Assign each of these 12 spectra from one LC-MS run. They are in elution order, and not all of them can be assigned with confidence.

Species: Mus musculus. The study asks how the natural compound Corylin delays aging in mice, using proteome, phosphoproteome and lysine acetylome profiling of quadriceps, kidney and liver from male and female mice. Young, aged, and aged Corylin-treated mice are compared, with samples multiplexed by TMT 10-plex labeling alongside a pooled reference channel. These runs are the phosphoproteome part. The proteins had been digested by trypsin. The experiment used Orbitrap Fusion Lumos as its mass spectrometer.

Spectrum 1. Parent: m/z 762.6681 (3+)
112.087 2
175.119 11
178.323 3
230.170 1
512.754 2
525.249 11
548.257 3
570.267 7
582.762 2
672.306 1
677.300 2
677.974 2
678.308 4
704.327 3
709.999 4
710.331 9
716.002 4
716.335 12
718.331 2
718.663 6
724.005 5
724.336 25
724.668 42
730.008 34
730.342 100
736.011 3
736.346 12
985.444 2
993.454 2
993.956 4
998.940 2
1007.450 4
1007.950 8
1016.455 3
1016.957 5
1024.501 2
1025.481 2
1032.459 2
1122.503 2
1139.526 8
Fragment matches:
y1 +R: 175.119
b7: 1024.501
b7^2: 512.754
immonium R-17: 112.087
intact tag: 230.170
Leading candidate: [TMT6plex]-GHREEGEEFSREY[Phospho]GHR with an M+2 precursor, very low, 35%; [TMT6plex]-GHREEGEEFS[Phospho]REYGHR with an M+2 precursor, very low, 20%

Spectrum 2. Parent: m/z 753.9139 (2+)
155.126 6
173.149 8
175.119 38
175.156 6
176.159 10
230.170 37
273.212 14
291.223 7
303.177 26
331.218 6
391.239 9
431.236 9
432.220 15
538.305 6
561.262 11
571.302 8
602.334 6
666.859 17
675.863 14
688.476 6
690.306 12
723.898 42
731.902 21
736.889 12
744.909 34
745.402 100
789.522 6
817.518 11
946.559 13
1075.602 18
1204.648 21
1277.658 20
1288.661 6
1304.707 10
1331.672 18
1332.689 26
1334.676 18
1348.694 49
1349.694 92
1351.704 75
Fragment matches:
y1 +R: 175.119
y2 +Q: 303.177
y3 +Q[Deamidated]: 432.220
y4 +E: 561.262
y5 +E: 690.306
b1 +[TMT6plex]-T: 331.218
b2 +K[TMT6plex]: 688.476
b3 +E: 817.518
b4 +E: 946.559
b5 +E: 1075.602
b5^2: 538.305
b6 +Q[Deamidated]: 1204.648
b7^2 +Q: 666.859
a3: 789.522
prec-18^2: 744.909
prec-17^2: 745.402
intact tag: 230.170
Leading candidate: [TMT6plex]-TK[TMT6plex]EEEQ[Deamidated]QR, high, 90%; [TMT6plex]-TK[TMT6plex]EEEQQ[Deamidated]R, very low, 10%
Bonds covered: 7 of 7; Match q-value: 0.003

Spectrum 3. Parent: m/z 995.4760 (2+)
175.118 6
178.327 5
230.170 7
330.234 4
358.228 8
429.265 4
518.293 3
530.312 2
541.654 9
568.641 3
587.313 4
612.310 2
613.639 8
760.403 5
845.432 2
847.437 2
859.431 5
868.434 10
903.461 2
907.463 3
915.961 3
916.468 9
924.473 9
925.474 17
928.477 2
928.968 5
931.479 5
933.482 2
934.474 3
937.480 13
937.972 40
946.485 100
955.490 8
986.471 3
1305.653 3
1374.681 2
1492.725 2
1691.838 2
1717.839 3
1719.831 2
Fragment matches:
y1 +R: 175.118
y4 +LTE: 518.293
b1 +[TMT6plex]-Q: 358.228
b2 +A: 429.265
b3 +T: 530.312
b5 +TQ[Deamidated]: 760.403
b6 +S: 847.437
b7 +S: 934.474
y5-18: 587.313
b11-98: 1374.681
b14-98: 1717.839
b14-98^2: 859.431
a1: 330.234
prec-98^2: 946.485
prec-18^2: 986.471
intact tag: 230.170
Leading candidate: [TMT6plex]-QATTQ[Deamidated]SSS[Phospho]QRSLTER, moderate, 80%

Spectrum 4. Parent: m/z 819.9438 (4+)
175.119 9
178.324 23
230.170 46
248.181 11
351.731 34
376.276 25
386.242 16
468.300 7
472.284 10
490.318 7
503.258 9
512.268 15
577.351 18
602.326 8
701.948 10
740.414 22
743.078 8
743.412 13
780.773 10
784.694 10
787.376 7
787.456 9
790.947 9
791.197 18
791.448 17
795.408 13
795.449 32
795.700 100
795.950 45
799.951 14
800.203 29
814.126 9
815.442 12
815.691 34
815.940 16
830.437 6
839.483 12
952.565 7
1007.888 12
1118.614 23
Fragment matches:
y1 +K[TMT6plex]: 376.276
y2 +N: 490.318
y3 +S: 577.351
y4 +Y: 740.414
y5 +V: 839.483
y6 +L: 952.565
y15^2: 1118.614
b2^2 +[TMT6plex]-K[TMT6plex]N[Deamidated]: 351.731
b3-98^2: 386.242
b5-98^2: 472.284
b5-18^2: 512.268
prec-98^4: 795.449
prec-18^4: 815.442
prec-17^4: 815.691
intact tag: 230.170
prec-98^4 isotope: 795.700
prec-98^4 2nd isotope: 795.950
prec-17^4 isotope: 815.940
Leading candidate: [TMT6plex]-K[TMT6plex]N[Deamidated]S[Phospho]ATPSELNEK[TMT6plex]QELVYSNK[TMT6plex], high, 90%
Bonds covered: 8 of 19

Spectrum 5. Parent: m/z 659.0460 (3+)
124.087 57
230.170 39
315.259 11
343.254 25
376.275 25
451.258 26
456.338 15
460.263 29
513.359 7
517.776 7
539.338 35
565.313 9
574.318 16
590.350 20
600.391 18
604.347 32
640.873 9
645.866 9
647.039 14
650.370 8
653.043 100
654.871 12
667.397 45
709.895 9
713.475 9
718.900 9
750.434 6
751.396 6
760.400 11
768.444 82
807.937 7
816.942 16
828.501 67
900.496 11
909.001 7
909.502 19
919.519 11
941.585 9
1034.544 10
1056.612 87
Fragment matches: none made
Leading candidate: unassigned

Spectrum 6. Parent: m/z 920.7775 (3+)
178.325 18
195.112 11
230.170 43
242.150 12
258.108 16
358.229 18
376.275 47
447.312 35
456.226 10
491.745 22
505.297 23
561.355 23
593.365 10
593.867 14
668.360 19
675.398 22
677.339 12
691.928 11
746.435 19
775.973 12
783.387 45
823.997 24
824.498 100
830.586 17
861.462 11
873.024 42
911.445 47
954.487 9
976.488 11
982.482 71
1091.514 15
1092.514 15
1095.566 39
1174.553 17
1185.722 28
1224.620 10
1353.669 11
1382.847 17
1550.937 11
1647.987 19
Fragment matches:
y1 +K[TMT6plex]: 376.275
y2 +A: 447.312
y3 +N: 561.355
y4 +N: 675.398
y5 +A: 746.435
y6 +D: 861.462
y7 +D: 976.488
y8 +D: 1091.514
b1 +[TMT6plex]-Q: 358.229
b2 +F: 505.297
b3 +Y: 668.360
b4 +D: 783.387
b5 +Q: 911.445
b6 +A: 982.482
b7 +L: 1095.566
b8 +Q[Deamidated]: 1224.620
y9-64: 1174.553
a6: 954.487
internal Q[Deamidated]Q: 258.108
intact tag: 230.170
y8 isotope: 1092.514
Leading candidate: [TMT6plex]-QFYDQALQ[Deamidated]QAVM[Oxidation]DDDANNAK[TMT6plex], low, 55%; [TMT6plex]-QFYDQALQQAVM[Oxidation]DDDANNAK[TMT6plex] with an M+1 precursor, very low, 35%; [TMT6plex]-QFYDQALQQ[Deamidated]AVM[Oxidation]DDDANNAK[TMT6plex], very low, 10%

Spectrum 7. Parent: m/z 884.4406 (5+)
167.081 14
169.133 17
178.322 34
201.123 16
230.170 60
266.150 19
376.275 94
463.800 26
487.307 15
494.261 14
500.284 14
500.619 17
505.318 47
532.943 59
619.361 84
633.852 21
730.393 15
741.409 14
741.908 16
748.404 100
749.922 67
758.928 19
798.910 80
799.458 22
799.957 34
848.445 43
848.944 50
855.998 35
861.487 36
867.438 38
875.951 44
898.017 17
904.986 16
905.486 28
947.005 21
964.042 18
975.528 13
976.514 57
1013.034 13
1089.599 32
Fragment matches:
y1 +K[TMT6plex]: 376.275
y2 +E: 505.318
y3 +N: 619.361
y4 +E: 748.404
y5 +I: 861.487
y6 +N[Deamidated]: 976.514
y7 +L: 1089.599
b6^2: 633.852
b9^2 +SQD: 798.910
b9^3: 532.943
b10^2 +V: 848.445
b11^2 +L: 904.986
y2-18: 487.307
y4-18: 730.393
b4-98^2: 463.800
b9-98^2: 749.922
b10-98^2: 799.458
b11-98^2: 855.998
b12-17^2: 947.005
internal IS: 201.123
intact tag: 230.170
b10-98^2 isotope: 799.957
b10^2 isotope: 848.944
b11^2 isotope: 905.486
Leading candidate: [TMT6plex]-K[TMT6plex]RNS[Phospho]LESQDVLTNQEDGPS[Phospho]ISESPVLN[Deamidated]IENEK[TMT6plex], low, 50%; [TMT6plex]-K[TMT6plex]RNS[Phospho]LESQDVLTNQEDGPSISES[Phospho]PVLNIENEK[TMT6plex] with an M+1 precursor, very low, 15%; [TMT6plex]-K[TMT6plex]RNS[Phospho]LESQDVLTN[Deamidated]QEDGPS[Phospho]ISESPVLNIENEK[TMT6plex], very low, 10%; [TMT6plex]-K[TMT6plex]RNS[Phospho]LESQDVLTNQEDGPSIS[Phospho]ESPVLNIENEK[TMT6plex] with an M+1 precursor, very low, 5%

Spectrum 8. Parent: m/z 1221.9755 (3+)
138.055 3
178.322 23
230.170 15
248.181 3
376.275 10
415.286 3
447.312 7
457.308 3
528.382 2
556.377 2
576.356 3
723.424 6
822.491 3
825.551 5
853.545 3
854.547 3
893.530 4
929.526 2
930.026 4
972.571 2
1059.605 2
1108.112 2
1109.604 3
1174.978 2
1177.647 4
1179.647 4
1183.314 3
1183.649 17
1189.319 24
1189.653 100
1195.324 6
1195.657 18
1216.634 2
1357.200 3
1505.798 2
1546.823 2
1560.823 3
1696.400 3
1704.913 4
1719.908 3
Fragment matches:
y1 +K[TMT6plex]: 376.275
y2 +A: 447.312
y3 +E: 576.356
y4 +F: 723.424
y5 +V: 822.491
y6 +A: 893.530
y8 +SE: 1109.604
b2 +[TMT6plex]-AR: 457.308
b3 +V: 556.377
b6 +PTV: 853.545
y24-98^2: 1357.200
b17-98^2: 929.526
b20-98^2: 1108.112
a3: 528.382
a6: 825.551
prec-98^3: 1189.319
intact tag: 230.170
b6 isotope: 854.547
b17-98^2 isotope: 930.026
Leading candidate: [TMT6plex]-ARVPTVPPRPGS[Phospho]SLSGSIEN[Deamidated]LESEAVFEAK[TMT6plex], very low, 35%; [TMT6plex]-ARVPTVPPRPGSSLSGS[Phospho]IENLESEAVFEAK[TMT6plex] with an M+1 precursor, very low, 20%; [TMT6plex]-ARVPTVPPRPGSSLS[Phospho]GSIENLESEAVFEAK[TMT6plex] with an M+1 precursor, very low, 15%; [TMT6plex]-ARVPTVPPRPGSS[Phospho]LSGSIENLESEAVFEAK[TMT6plex] with an M+1 precursor, very low, 10%

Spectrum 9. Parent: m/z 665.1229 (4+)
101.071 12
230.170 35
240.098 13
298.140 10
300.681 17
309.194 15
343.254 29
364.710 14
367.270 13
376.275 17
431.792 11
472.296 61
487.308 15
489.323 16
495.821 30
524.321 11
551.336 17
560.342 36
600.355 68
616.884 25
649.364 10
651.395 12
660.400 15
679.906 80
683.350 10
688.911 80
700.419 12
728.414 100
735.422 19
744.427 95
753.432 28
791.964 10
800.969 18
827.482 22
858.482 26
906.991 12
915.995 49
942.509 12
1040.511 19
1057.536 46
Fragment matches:
y1 +K[TMT6plex]: 376.275
y2^2 +K[TMT6plex]: 367.270
y3^2 +E: 431.792
y4^2 +Q: 495.821
y5^2 +E: 560.342
y6^2 +L: 616.884
y7^2 +S[Dehydrated]: 651.395
y8^2 +G: 679.906
y9^2 +E: 744.427
y10^2 +L: 800.969
y11^2 +D: 858.482
y12^2 +D: 915.995
b1 +[TMT6plex]-L: 343.254
b2 +E: 472.296
b3 +Q: 600.355
b4 +Q: 728.414
b5 +V: 827.482
b6 +D: 942.509
b7 +D: 1057.536
y4-17^2: 487.308
y5-18^2: 551.336
y9-18^2: 735.422
y10-18^2: 791.964
y12-18^2: 906.991
b7-17: 1040.511
a4: 700.419
immonium Q: 101.071
intact tag: 230.170
Leading candidate: [TMT6plex]-LEQQVDDLEGS[Dehydrated]LEQEK[TMT6plex]K[TMT6plex], moderate, 70%; [TMT6plex]-LEQQVDDLE[Dehydrated]GSLEQEK[TMT6plex]K[TMT6plex], very low, 15%

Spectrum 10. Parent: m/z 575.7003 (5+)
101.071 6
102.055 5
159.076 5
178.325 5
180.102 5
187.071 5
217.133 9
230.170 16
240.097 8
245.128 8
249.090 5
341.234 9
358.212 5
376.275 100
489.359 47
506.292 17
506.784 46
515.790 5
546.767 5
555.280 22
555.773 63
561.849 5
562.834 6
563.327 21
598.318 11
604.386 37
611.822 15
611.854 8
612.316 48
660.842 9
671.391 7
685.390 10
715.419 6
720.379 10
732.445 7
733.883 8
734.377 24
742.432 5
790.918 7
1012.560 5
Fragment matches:
y1 +K[TMT6plex]: 376.275
y2 +L: 489.359
y3 +D: 604.386
y4 +Q: 732.445
b7^2: 555.773
b8^2 +L: 612.316
b9^2 +P: 660.842
b10^2 +F: 734.377
b11^2 +L: 790.918
y4-17: 715.419
y4-17^2: 358.212
b4-98^2: 341.234
b7-98: 1012.560
b7-98^2: 506.784
b7-18^2: 546.767
b8-98^2: 563.327
b9-98^2: 611.854
b10-98^2: 685.390
internal TG: 159.076
internal GE: 187.071
internal PF-28: 217.133
internal PF: 245.128
internal M[Oxidation]T: 249.090
immonium Q: 101.071
immonium E: 102.055
intact tag: 230.170
Leading candidate: [TMT6plex]-RLS[Phospho]LSQ[Deamidated]DLPFLM[Oxidation]TGEQQDLK[TMT6plex], high, 90%
Bonds covered: 9 of 19

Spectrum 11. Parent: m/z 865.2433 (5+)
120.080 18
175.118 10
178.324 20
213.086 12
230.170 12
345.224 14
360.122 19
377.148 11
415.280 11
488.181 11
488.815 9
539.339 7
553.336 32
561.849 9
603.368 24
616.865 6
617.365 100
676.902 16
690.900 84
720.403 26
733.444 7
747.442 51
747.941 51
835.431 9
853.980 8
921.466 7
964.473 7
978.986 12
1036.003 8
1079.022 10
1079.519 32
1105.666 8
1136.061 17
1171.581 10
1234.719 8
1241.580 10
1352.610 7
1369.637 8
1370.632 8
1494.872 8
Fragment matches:
y1 +R: 175.118
y3 +GL: 345.224
y6 +FVE: 720.403
y7 +D: 835.431
y8 +E: 964.473
y11 +GGY: 1241.580
y12 +Q: 1369.637
y14^2 +K[TMT6plex]D: 921.466
y15^2 +N[Deamidated]: 978.986
y16^2 +N: 1036.003
y17^2 +S: 1079.519
y18^2 +I: 1136.061
y19^2 +A: 1171.581
b3^2 +[TMT6plex]-K[TMT6plex]IE: 415.280
b4^2 +F: 488.815
b5 +E: 1105.666
b5^2: 553.336
b6^2 +Q: 617.365
b7^2 +F: 690.900
b8^2 +L: 747.442
y12-17: 1352.610
immonium F: 120.080
intact tag: 230.170
b8^2 isotope: 747.941
y12 isotope: 1370.632
Leading candidate: [TMT6plex]-K[TMT6plex]IEFEQFLPMMQAISNN[Deamidated]K[TMT6plex]DQGGYEDFVEGLR, moderate, 80%; [TMT6plex]-K[TMT6plex]IEFEQFLPMMQAISN[Deamidated]NK[TMT6plex]DQGGYEDFVEGLR, very low, 15%

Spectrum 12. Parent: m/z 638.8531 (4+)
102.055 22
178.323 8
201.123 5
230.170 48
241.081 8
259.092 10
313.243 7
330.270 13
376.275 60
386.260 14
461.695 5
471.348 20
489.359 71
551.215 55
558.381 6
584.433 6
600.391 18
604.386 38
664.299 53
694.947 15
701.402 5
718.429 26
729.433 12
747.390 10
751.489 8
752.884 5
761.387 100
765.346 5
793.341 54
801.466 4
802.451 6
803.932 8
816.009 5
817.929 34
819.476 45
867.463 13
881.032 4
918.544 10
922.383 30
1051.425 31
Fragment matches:
y1 +K[TMT6plex]: 376.275
y2 +L: 489.359
y3 +N[Deamidated]: 604.386
y4 +N: 718.429
y5 +T: 819.476
y6 +V: 918.544
y8^2 +K[TMT6plex]I: 694.947
y9^2 +L: 751.489
y10^2 +E: 816.009
b3 +[TMT6plex]-C[Methylthio]GD: 551.215
b4 +L: 664.299
b5 +E: 793.341
b6 +E: 922.383
b7 +E: 1051.425
b9^2 +LK[TMT6plex]: 761.387
b10^2 +I: 817.929
b11^2 +V: 867.463
y2-18: 471.348
y4-17: 701.402
y5-18: 801.466
y5-17: 802.451
a5: 765.346
internal VT: 201.123
internal EE-18: 241.081
internal EE: 259.092
internal LK[TMT6plex]I: 584.433
internal ELK[TMT6plex]: 600.391
internal EELK[TMT6plex]: 729.433
immonium E: 102.055
intact tag: 230.170
Leading candidate: [TMT6plex]-C[Methylthio]GDLEEELK[TMT6plex]IVTNN[Deamidated]LK[TMT6plex], very high, 98%
Bonds covered: 13 of 15; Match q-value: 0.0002